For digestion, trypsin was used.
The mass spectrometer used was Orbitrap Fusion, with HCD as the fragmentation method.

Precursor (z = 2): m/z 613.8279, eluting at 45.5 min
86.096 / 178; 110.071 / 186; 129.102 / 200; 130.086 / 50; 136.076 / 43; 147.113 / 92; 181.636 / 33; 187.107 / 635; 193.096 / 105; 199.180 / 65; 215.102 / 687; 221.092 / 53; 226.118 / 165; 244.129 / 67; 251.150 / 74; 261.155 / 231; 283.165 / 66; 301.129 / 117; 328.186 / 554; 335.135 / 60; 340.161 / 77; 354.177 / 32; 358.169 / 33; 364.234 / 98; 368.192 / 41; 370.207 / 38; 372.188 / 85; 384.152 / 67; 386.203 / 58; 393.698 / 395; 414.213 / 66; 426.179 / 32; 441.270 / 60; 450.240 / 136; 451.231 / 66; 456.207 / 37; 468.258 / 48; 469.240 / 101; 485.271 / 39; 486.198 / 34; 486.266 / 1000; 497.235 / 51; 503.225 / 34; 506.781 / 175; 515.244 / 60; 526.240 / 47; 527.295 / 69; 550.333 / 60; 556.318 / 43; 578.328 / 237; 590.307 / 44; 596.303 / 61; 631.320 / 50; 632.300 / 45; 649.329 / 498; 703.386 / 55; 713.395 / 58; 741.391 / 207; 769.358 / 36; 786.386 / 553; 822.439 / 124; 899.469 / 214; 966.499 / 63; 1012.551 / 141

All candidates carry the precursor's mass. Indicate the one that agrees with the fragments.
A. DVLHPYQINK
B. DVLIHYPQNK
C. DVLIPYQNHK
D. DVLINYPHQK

B.

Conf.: 0.99
Assignments:
y1 +K 147.113
y2 +N 261.155
y4 +PQ 486.266
y5 +Y 649.329
y6 +H 786.386
y6^2+ 393.698
y7 +I 899.469
y7^2+ 450.240
y8 +L 1012.551
y8^2+ 506.781
y9^2+ +V 556.318
b2 +DV 215.102
b3 +L 328.186
b4 +I 441.270
b5 +H 578.328
b6 +Y 741.391
b8 +PQ 966.499
y1-H2O 129.102
y1-NH3 130.086
y2-NH3 244.129
y3-NH3 372.188
y4-H2O 468.258
y4-NH3 469.240
y5-NH3 632.300
y6-NH3 769.358
a2 187.107
a5 550.333
a6 713.395
internal PQ 226.118
internal IH 251.150
internal HY 301.129
internal PQN 340.161
internal LIH 364.234
internal IHY 414.213
internal YPQN 503.225
internal HYPQ 526.240
internal LIHY 527.295
Imm-L/I 86.096
Imm-H 110.071
Imm-Y 136.076